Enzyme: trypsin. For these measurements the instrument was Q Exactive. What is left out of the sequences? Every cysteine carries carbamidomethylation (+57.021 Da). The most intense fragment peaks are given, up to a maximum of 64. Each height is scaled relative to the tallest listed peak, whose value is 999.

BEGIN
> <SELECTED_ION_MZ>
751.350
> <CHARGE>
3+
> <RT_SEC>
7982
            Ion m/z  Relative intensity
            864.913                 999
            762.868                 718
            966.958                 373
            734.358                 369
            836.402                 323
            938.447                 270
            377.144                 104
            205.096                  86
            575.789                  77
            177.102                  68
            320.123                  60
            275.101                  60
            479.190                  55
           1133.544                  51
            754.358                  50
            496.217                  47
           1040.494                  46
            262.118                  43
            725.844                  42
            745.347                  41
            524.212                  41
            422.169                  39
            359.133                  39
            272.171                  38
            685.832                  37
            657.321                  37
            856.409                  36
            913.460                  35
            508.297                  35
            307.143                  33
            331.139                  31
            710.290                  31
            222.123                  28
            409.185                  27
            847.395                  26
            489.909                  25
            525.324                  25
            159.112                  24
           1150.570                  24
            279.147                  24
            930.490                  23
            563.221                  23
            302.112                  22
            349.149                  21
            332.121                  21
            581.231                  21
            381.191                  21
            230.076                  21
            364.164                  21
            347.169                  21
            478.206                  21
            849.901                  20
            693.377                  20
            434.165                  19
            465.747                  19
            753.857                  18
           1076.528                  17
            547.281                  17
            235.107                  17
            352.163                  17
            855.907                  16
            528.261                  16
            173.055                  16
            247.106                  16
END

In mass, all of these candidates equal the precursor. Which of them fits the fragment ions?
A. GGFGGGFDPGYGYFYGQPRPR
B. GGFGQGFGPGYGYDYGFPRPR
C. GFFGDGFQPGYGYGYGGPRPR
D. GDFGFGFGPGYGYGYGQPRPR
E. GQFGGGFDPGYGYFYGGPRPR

D
Series b and y, matched ions: 3 for A, 3 for B, 10 for C, 21 for D and 2 for E.

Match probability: 0.99
Peaks accounted for: {"173.055": "b(2)", "177.102": "internal FG-CO", "205.096": "internal FG", "262.118": "internal GFG", "272.171": "y(2)", "302.112": "b(3)-H2O", "320.123": "b(3)", "349.149": "a(4)", "352.163": "internal FGF", "359.133": "b(4)-H2O", "377.144": "b(4)", "409.185": "internal FGFG", "465.747": "y(8)²⁺", "496.217": "a(5)", "508.297": "y(4)-NH3", "524.212": "b(5)", "525.324": "y(4)", "547.281": "y(9)²⁺", "563.221": "b(6)-H2O", "575.789": "y(10)²⁺", "581.231": "b(6)", "657.321": "y(11)²⁺", "685.832": "y(12)²⁺", "693.377": "y(6)-NH3", "710.290": "b(7)-H2O", "725.844": "y(13)-NH3²⁺", "734.358": "y(13)²⁺", "745.347": "prec-H2O³⁺", "754.358": "y(14)-NH3²⁺", "762.868": "y(14)²⁺", "836.402": "y(15)²⁺", "864.913": "y(16)²⁺", "913.460": "y(8)-NH3", "930.490": "y(8)", "938.447": "y(17)²⁺", "966.958": "y(18)²⁺", "1040.494": "y(19)²⁺", "1076.528": "y(9)-NH3", "1133.544": "y(10)-NH3", "1150.570": "y(10)"}